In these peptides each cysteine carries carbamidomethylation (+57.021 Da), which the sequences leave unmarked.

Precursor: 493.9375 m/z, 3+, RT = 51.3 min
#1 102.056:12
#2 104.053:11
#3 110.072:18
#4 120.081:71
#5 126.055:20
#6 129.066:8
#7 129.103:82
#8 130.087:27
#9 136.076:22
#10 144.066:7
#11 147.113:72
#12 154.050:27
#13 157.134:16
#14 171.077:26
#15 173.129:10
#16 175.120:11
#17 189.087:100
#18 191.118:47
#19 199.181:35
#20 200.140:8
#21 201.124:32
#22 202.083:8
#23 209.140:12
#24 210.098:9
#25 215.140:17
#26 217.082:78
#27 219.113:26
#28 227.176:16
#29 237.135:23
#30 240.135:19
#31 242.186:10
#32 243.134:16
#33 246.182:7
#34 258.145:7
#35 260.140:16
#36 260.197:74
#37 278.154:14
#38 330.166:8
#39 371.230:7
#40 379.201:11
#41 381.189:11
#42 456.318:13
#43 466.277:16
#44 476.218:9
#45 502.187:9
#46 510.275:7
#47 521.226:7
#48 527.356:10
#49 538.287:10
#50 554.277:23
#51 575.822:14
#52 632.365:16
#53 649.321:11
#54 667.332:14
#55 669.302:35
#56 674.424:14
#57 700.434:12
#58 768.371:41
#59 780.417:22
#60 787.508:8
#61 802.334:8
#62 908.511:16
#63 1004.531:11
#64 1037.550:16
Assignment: SELLQ(deam)KLEYDIK
Estimated probability: 0.99
Other contenders: none close
Mods: deamidation on Q5
Elemental formula: C67H110N14O23
Cleavages seen: 9 of 11
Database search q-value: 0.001
Observed mass: 1478.791 Da
Stretches of unproven order: S1-E2, Y9-D10
Annotation: a2 (189.087) | y1-H2O (129.103) | b2 (217.082) | y2 (260.197) | y1 (147.113) | y1-NH3 (130.087) | y6 (780.417) | imm. Y (136.076) | y7 (908.511) | y10++ (632.365) | y8 (1037.550) | y5 (667.332) | y9++ (575.822) | imm. E (102.056) | y5-H2O (649.321) | y4 (538.287) | y2-H2O (242.186) | b3 (330.166) | LEYD internal (521.226) | LQ(deam)K internal (371.230) | y8-H2O++ (510.275)

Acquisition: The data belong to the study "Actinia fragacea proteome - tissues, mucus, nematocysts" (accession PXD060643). The sample was prepared from Actinia fragacea. Sample details: extract: SDT buffer protein extract, trypsin digest. Digested with trypsin. Fragmentation by HCD; spectra measured on Q Exactive HF.